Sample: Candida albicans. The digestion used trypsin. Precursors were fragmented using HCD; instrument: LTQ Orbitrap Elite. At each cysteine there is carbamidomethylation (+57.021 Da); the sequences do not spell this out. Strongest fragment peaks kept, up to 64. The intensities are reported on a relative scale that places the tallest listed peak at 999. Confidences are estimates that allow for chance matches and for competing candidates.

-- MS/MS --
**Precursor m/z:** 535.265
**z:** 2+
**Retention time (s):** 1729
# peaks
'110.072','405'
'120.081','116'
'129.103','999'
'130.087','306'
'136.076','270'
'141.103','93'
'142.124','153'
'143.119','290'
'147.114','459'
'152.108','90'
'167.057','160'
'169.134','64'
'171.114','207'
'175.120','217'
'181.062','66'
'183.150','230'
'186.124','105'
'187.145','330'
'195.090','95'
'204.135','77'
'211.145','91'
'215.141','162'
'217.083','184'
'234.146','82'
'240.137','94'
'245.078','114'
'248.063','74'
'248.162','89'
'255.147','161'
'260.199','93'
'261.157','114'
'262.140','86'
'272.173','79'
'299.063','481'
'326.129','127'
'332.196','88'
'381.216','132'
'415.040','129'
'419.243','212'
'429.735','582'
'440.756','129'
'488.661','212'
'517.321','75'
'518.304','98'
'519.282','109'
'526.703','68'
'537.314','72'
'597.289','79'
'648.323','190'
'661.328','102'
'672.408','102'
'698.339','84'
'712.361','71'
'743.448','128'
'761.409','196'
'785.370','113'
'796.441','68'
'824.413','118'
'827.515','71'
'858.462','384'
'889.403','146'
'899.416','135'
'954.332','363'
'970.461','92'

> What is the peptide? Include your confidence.
VANSTTDFSK
Estimated confidence: very high, 99%

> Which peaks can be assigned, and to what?
147.114 y1 +K; 234.146 y2 +S; 381.216 y3 +F; 597.289 y5 +TD; 698.339 y6 +T; 785.370 y7 +S; 899.416 y8 +N; 970.461 y9 +A; 171.114 b2 +VA; 129.103 y1-H2O; 130.087 y1-NH3; 143.119 a2; 120.081 imm F

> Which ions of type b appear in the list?
b2.

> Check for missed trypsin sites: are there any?
Missed sites: 0.

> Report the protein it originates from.
Diacylglycerol kinase (CAALFM_C200790CA, Q5AD22), residues 97 to 106.